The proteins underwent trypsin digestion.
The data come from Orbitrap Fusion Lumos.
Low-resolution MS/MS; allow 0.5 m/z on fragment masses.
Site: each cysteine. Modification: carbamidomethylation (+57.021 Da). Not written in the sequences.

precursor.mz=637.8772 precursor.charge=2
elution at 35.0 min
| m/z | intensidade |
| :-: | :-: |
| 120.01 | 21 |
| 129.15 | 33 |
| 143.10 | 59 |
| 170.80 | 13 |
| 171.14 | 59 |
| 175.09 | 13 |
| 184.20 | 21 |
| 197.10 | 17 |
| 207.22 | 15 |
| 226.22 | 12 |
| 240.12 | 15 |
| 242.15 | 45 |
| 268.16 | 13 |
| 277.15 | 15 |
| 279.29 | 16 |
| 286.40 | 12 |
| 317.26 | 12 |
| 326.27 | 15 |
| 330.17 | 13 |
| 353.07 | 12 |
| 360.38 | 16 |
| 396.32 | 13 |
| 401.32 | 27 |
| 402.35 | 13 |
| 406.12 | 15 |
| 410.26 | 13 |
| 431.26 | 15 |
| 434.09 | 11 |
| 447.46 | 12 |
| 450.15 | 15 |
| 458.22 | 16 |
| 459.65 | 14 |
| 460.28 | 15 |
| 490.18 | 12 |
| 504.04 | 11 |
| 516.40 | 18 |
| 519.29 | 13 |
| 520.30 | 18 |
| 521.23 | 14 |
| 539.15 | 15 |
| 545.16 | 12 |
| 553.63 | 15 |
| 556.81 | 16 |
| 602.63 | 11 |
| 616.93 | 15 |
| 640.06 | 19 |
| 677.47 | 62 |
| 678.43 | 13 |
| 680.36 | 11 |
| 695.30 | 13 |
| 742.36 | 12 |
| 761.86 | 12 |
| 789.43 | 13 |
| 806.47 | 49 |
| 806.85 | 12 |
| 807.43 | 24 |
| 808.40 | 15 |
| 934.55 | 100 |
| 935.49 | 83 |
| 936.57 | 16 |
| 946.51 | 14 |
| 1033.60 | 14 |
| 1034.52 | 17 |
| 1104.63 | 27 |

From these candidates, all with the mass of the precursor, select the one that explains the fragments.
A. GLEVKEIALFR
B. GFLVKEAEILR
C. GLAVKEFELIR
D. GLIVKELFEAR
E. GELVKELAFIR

It is C, GLAVKEFELIR.

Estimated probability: 0.99
Explained peaks: 120.01 is immonium F, 143.10 is a2, 171.14 is b2, 175.09 is y1, 242.15 is b3, 401.32 is y3, 677.47 is y5, 678.43 is y5 isotope, 789.43 is y6-NH3, 806.47 is y6, 934.55 is y7, 1033.60 is y8, 1104.63 is y9